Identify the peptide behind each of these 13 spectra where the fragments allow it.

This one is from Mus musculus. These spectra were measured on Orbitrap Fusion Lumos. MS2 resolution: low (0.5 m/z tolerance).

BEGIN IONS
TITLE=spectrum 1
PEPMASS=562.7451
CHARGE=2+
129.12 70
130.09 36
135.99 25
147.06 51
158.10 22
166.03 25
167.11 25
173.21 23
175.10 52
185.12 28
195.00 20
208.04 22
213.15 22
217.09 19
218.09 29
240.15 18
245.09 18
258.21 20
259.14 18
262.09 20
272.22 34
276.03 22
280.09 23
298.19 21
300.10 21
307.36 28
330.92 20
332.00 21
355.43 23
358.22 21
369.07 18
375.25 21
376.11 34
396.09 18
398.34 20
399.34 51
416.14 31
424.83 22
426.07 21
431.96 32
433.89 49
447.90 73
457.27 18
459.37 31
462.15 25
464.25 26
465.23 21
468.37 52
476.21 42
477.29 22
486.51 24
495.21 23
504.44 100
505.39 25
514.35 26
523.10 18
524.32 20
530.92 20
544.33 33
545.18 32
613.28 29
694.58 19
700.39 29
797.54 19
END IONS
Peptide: no peptide assigned
Observed mass: 1123.476 Da

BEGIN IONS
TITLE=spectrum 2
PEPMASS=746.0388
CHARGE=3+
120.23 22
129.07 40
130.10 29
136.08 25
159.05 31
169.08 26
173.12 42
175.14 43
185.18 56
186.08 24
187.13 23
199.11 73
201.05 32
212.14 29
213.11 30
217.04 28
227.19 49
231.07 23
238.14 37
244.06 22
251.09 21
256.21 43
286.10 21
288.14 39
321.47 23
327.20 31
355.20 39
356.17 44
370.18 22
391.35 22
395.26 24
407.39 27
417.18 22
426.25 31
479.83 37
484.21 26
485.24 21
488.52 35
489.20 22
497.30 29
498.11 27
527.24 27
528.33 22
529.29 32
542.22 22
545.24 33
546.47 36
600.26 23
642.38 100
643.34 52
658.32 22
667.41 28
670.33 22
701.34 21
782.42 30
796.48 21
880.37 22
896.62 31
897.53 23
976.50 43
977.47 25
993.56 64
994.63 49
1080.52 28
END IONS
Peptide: LIPSAVATGTFSPNAS[+79.9663]PGAEIR
Probability: 99%
Modified residues: phosphorylation on S16
Bonds covered: 9 of 21
Observed mass: 2235.095 Da
Residues the ladder does not order: P3-S12, P13-N14, A15-S16
Peaks accounted for:
ion	m/z
immonium F	120.23
y1	175.14
a2	199.11
b2	227.19
y2	288.14
y3	417.18
y4	488.52
y5-H2O	527.24
y5	545.24
y10 2+	546.47
y6	642.38
y6 13C	643.34
y8-H3PO4	782.42
y8	880.37
y9-H3PO4	896.62
y9-H3PO4 13C	897.53
y10-H3PO4	993.56
y11-H3PO4	1080.52

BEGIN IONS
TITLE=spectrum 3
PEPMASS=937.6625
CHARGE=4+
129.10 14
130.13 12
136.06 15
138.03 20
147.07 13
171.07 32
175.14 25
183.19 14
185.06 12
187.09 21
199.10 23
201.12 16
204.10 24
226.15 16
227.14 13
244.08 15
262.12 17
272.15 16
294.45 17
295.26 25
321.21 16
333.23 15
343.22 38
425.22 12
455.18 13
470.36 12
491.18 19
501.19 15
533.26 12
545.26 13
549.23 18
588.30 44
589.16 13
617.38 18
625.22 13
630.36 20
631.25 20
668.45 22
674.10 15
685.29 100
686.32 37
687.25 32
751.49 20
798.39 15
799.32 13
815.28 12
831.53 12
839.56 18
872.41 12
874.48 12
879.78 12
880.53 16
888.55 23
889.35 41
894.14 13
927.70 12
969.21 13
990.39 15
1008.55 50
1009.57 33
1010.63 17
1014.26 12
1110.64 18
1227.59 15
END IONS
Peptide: not identified
Observed mass: 3746.621 Da

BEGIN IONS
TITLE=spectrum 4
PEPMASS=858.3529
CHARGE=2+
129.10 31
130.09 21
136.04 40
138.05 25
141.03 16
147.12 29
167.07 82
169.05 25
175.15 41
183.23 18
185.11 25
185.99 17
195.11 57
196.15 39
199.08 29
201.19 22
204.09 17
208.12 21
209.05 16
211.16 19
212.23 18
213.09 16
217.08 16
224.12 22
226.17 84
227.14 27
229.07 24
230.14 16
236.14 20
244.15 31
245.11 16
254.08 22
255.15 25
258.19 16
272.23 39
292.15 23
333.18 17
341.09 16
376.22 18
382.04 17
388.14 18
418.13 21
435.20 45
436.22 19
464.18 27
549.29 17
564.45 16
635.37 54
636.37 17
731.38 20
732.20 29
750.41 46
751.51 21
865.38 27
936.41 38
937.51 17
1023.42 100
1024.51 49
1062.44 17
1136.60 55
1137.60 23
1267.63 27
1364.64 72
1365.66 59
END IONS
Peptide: SS[+79.9663]PPMLSADDAEYPR
Probability: 85%
Could also be: S[+79.9663]SPPMLSADDAEYPR (prob. 15%)
The doubt is over which residue is modified.
Modified residues: phosphorylation on S2
Bonds covered: 13 of 14
Observed mass: 1714.691 Da
Residues the ladder does not order: S1-S2
Peaks accounted for, assuming the first:
ion	m/z
immonium Y	136.04
y1	175.15
b3-H3PO4	254.08
b2 or y2-NH3	255.15
y2	272.23
y3	435.20
y4	564.45
y5	635.37
y5 13C	636.37
y13 2+	731.38
y6	750.41
y6 13C	751.51
y7	865.38
y8	936.41
y8 13C	937.51
y9	1023.42
y9 13C	1024.51
y10	1136.60
y10 13C	1137.60
y11	1267.63
y12	1364.64
y12 13C	1365.66

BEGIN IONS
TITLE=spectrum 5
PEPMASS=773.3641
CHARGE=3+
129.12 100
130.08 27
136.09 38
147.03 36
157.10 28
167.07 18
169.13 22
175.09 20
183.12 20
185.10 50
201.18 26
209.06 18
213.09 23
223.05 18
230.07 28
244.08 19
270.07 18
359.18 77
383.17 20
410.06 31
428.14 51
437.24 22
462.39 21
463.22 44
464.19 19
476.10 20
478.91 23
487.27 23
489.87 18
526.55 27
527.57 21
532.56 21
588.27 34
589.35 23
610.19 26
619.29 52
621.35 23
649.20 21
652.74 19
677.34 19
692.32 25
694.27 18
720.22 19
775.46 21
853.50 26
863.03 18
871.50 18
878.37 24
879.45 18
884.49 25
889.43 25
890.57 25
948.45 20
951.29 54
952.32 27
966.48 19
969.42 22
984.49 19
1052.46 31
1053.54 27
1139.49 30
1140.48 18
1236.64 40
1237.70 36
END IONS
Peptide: KEST[+79.9663]PSTASLPSYDSVTKPDK
Probability: 55%
Could also be: KES[+79.9663]TPSTASLPSYDSVTKPDK (prob. 30%); KESTPS[+79.9663]TASLPSYDSVTKPDK (prob. 5%)
The doubt is over which residue is modified.
Observed mass: 2317.070 Da
Peaks accounted for, assuming the first:
ion	m/z
y1-H2O	129.12
immonium Y	136.09
y1	147.03
a2	230.07
y2-H2O or y4 2+	244.08
y3	359.18
b4-H3PO4	428.14
y4	487.27
y5	588.27
y11 2+	619.29
y8	889.43
b9-H2O	951.29
b9	969.42
b10-H3PO4	984.49
y9	1052.46
y10	1139.49
y10 13C	1140.48
y11	1236.64
y11 13C	1237.70

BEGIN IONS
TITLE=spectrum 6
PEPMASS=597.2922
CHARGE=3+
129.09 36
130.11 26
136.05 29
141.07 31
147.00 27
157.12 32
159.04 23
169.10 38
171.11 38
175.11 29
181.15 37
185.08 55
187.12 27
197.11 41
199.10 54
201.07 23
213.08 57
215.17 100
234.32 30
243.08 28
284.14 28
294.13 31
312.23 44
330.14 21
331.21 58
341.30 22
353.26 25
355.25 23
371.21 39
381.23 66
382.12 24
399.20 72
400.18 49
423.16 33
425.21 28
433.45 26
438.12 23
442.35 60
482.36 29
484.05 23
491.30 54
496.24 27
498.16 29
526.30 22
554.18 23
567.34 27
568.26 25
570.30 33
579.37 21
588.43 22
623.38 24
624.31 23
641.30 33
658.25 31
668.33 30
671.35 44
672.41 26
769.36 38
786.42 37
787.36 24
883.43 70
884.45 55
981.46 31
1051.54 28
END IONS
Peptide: ELPTLSPAPDTGLS[+79.9663]PSK
Probability: 99%
Modified residues: phosphorylation on S14
Bonds covered: 10 of 16
Observed mass: 1788.855 Da
Residues the ladder does not order: E1-L2, P3-L5, P7-A8, P9-D10, G12-L13
Peaks accounted for:
ion	m/z
y1-H2O	129.09
y1	147.00
a2	215.17
y2	234.32
b2	243.08
a3	312.23
y3	331.21
y9-H2O 2+	482.36
y9 2+	491.30
y4	498.16
y11-H3PO4 2+ or a5	526.30
b5	554.18
y6-H3PO4	570.30
b6-H2O	623.38
b6	641.30
y6	668.33
y7-H3PO4	671.35
y7	769.36
y9	981.46
y11-H3PO4	1051.54

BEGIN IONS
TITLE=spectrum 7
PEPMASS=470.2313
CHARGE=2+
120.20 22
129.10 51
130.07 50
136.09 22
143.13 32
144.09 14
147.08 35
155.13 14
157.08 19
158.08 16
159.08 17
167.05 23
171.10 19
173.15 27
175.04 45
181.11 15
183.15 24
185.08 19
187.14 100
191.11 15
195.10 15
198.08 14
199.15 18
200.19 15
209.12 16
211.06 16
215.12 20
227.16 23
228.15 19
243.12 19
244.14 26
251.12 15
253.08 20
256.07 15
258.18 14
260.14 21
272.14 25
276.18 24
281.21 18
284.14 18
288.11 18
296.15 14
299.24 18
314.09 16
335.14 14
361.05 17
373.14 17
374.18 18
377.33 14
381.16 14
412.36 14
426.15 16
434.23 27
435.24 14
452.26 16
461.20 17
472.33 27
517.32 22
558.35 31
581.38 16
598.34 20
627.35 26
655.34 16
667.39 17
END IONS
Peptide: TLS[+79.9663]PSNLK
Probability: 98%
Modified residues: phosphorylation on S3
Bonds covered: 5 of 7
Observed mass: 938.448 Da
Residues the ladder does not order: T1-L2, P4-S5
Peaks accounted for:
ion	m/z
y1-H2O	129.10
y1	147.08
a2	187.14
b2	215.12
y2	260.14
b3-H3PO4	284.14
y3	374.18
b4-H3PO4	381.16
y5	558.35
y6-H3PO4	627.35

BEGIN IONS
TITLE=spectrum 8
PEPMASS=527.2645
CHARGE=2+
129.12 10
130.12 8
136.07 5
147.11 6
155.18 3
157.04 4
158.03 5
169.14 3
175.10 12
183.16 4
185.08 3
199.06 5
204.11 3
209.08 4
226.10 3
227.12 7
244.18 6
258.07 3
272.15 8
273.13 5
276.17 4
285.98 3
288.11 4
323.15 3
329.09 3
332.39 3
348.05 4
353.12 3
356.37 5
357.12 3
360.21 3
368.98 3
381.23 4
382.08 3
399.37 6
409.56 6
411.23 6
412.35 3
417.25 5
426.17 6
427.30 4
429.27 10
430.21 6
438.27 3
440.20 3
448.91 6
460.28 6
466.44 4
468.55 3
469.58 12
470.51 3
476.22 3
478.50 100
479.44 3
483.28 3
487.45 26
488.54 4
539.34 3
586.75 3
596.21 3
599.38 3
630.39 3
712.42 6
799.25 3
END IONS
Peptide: SRLS[+79.9663]LGAGGR
Probability: 99%
Modified residues: phosphorylation on S4
Bonds covered: 4 of 9
Observed mass: 1052.514 Da
Residues the ladder does not order: S1-R2, L3-L5, A7-G9
Peaks accounted for:
ion	m/z
y1	175.10
b2-H2O	226.10
b2-NH3	227.12
b2	244.18
y4	360.21
y5	417.25
b4-H3PO4	426.17
precursor-H3PO4 2+	478.50
b5-H3PO4	539.34
y7-H3PO4	599.38
y8-H3PO4	712.42

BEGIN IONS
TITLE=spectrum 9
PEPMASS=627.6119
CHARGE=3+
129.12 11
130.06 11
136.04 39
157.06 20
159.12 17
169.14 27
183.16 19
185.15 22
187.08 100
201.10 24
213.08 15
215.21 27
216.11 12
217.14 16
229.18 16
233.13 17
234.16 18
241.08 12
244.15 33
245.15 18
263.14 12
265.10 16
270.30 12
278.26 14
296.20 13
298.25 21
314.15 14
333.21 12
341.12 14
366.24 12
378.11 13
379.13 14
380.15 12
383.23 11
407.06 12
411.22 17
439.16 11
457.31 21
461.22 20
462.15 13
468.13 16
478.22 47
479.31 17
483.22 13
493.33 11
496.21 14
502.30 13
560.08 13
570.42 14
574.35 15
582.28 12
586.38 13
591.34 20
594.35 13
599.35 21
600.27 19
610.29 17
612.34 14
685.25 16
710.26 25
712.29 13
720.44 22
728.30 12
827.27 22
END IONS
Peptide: DVYTIFDAEVESTS[+79.9663]PK
Probability: 95%
Modified residues: phosphorylation on S14
Bonds covered: 6 of 15
Observed mass: 1879.814 Da
Residues the ladder does not order: D1-V2, Y3-A8, E9-V10, S12-T13, P15-K16
Peaks accounted for:
ion	m/z
immonium Y	136.04
a2	187.08
b2	215.21
y2	244.15
y3	411.22
y8 2+	478.22
b5-H2O	574.35
y5-NH3	582.28
y5	599.35
y6	728.30

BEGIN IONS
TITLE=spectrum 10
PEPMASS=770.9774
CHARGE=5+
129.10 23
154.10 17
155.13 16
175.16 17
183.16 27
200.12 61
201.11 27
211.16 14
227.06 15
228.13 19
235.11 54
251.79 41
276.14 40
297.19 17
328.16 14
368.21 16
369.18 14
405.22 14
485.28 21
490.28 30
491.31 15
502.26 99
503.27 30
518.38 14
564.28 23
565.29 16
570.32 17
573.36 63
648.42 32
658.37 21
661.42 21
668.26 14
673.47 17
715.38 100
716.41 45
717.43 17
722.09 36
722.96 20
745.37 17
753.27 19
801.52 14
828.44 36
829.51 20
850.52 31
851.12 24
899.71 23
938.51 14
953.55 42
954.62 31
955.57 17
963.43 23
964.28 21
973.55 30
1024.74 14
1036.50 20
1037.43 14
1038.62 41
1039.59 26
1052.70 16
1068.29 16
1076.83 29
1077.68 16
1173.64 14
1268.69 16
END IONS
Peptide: NISAGSLGS[+79.9663]LLGHHHAQGTESDPHVTEPLIGGVPETR
Probability: 25%
Could also be: NIS[+79.9663]AGSLGSLLGHHHAQGTESDPHVTEPLIGGVPETR (prob. 20%); NISAGS[+79.9663]LGSLLGHHHAQGTESDPHVTEPLIGGVPETR (prob. 20%); NISAGSLGSLLGHHHAQGTES[+79.9663]DPHVTEPLIGGVPETR (prob. 10%)
The doubt is over which residue is modified.
Observed mass: 3849.851 Da
Peaks accounted for, assuming the first:
ion	m/z
y1	175.16
a2	200.12
b2-NH3	211.16
b2	228.13
y4 2+	251.79
y2	276.14
b3-H2O	297.19
b4-H2O	368.21
y3	405.22
y4-NH3	485.28
y4	502.26
y4 13C	503.27
y6	658.37
y7	715.38
y7 13C	716.41
y15 2+	801.52
y8	828.44
y8 13C	829.51
b10-NH3	963.43
b20 2+	1024.74
y10	1038.62
y10 13C	1039.59
b21 2+	1068.29
y12	1268.69

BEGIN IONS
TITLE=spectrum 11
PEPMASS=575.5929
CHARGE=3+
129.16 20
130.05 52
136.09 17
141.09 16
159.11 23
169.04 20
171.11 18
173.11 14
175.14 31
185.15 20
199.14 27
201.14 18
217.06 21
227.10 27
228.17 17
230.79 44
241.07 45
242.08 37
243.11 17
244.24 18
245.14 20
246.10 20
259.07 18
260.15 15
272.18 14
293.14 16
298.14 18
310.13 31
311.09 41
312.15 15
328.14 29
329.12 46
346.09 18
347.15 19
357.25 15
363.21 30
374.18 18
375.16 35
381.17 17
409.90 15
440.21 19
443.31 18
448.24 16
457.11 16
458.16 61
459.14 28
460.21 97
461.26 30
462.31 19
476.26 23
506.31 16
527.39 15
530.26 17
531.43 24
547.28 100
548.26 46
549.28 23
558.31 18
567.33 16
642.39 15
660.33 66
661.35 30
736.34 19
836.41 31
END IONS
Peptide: SSHDWTT[+79.9663]GLLSPSTR
Probability: 35%
Could also be: S[+79.9663]SHDWTTGLLSPSTR (prob. 30%); SSHDWT[+79.9663]TGLLSPSTR (prob. 15%); SS[+79.9663]HDWTTGLLSPSTR (prob. 15%)
The doubt is over which residue is modified.
Observed mass: 1723.757 Da
Peaks accounted for, assuming the first:
ion	m/z
immonium W	159.11
y1	175.14
y4 2+	230.79
y3	363.21
b7 2+	448.24
y4	460.21
y4 13C	461.26
y9 2+	506.31
y5-NH3	530.26
y5	547.28
y5 13C	548.26
y6-H2O	642.39
y6	660.33
y6 13C	661.35

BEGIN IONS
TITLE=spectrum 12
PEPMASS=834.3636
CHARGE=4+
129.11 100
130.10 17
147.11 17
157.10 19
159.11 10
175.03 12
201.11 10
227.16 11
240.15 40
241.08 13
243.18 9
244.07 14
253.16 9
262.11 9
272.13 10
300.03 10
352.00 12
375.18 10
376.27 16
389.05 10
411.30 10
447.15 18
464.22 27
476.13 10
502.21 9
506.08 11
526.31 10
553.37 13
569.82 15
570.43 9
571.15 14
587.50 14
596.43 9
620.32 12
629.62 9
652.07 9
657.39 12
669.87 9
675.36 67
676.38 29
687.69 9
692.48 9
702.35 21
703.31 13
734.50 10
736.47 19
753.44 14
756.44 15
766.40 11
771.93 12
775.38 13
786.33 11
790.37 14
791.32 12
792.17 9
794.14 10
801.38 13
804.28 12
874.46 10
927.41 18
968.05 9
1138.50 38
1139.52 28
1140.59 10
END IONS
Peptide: unassigned
Observed mass: 3333.425 Da

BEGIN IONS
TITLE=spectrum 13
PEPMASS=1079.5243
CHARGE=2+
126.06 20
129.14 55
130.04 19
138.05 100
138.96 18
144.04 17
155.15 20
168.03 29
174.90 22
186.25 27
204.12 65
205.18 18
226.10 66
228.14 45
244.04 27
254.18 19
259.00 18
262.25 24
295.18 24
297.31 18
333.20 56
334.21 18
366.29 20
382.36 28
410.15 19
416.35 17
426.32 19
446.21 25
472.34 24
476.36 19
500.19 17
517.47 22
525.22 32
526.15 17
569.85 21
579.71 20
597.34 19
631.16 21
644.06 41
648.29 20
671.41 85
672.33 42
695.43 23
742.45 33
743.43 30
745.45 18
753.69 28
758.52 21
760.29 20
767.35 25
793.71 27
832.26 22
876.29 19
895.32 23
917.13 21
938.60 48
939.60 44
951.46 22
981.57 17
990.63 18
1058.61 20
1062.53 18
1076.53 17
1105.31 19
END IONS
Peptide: VQTPQS[+79.9663]PHQHPVAPGAIADK
Probability: 85%
Could also be: VQT[+79.9663]PQSPHQHPVAPGAIADK (prob. 10%)
The doubt is over which residue is modified.
Modified residues: phosphorylation on S6
Bonds covered: 9 of 19
Observed mass: 2157.034 Da
Residues the ladder does not order: V1-Q2, T3-P4, Q5-H10, P11-V12, P14-G15, D19-K20
Peaks accounted for, assuming the first:
ion	m/z
y1-H2O	129.14
b2	228.14
y2	262.25
y3	333.20
b4	426.32
y4	446.21
y5	517.47
y7	671.41
y7 13C	672.33
b13-H3PO4 2+	695.43
y8	742.45
y18-H3PO4 2+	917.13
y10	938.60
y11-NH3	1058.61